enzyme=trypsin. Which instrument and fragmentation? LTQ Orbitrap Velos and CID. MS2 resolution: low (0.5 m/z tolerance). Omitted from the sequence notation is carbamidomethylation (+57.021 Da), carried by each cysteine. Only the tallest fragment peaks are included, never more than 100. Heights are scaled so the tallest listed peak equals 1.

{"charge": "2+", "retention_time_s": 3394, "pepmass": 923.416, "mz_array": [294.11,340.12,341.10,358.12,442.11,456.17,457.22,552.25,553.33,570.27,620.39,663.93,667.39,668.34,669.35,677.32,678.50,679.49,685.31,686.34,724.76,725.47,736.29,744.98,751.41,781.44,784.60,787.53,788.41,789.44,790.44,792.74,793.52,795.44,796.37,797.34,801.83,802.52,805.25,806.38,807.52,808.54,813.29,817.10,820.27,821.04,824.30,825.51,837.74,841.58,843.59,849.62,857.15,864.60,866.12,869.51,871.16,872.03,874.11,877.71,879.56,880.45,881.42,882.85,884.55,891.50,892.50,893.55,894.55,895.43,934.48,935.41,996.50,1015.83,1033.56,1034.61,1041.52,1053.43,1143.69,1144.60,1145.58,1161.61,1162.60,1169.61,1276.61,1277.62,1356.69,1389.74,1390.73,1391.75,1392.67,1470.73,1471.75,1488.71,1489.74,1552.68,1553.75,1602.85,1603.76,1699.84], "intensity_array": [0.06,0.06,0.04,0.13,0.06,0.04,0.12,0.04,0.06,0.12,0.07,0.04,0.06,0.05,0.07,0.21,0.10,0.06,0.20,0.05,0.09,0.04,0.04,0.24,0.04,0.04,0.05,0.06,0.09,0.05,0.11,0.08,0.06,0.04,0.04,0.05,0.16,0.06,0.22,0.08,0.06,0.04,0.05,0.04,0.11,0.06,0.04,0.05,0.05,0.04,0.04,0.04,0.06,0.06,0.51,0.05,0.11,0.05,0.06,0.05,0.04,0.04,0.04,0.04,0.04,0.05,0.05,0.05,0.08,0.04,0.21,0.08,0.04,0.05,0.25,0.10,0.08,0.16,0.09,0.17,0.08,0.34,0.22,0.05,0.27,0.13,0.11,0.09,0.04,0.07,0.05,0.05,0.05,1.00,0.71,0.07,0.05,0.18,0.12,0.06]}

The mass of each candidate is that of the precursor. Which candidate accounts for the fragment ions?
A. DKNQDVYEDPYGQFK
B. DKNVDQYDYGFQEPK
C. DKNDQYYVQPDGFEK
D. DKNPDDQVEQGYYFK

Option D: DKNPDDQVEQGYYFK. Matched b and y ions: 9 for A, 9 for B, 8 for C and 24 for D.

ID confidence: confident, 99%
Identified fragments: [(294.11, "y2"), (340.12, "b3-H2O"), (358.12, "b3"), (457.22, "y3"), (552.25, "b5-H2O"), (553.33, "b5-NH3"), (570.27, "b5"), (620.39, "y4"), (667.39, "b6-H2O"), (677.32, "y5"), (678.50, "y5 iso1"), (685.31, "b6"), (686.34, "b6 iso1"), (744.98, "y12²⁺"), (788.41, "y6-NH3"), (789.44, "y6-NH3 iso1"), (795.44, "b7-H2O"), (796.37, "b7-NH3"), (801.83, "y13²⁺"), (805.25, "y6"), (806.38, "y6 iso1"), (813.29, "b7"), (866.12, "y14²⁺"), (894.55, "b8-H2O"), (934.48, "y7"), (935.41, "y7 iso1"), (1033.56, "y8"), (1034.61, "y8 iso1"), (1041.52, "b9"), (1144.60, "y9-NH3"), (1145.58, "y9-NH3 iso1"), (1161.61, "y9"), (1162.60, "y9 iso1"), (1169.61, "b10"), (1276.61, "y10"), (1277.62, "y10 iso1"), (1389.74, "b12"), (1390.73, "b12 iso1"), (1391.75, "y11"), (1392.67, "y11 iso1"), (1470.73, "y12-H2O"), (1471.75, "y12-NH3"), (1488.71, "y12"), (1489.74, "y12 iso1"), (1552.68, "b13"), (1553.75, "b13 iso1"), (1602.85, "y13"), (1603.76, "y13 iso1"), (1699.84, "b14")]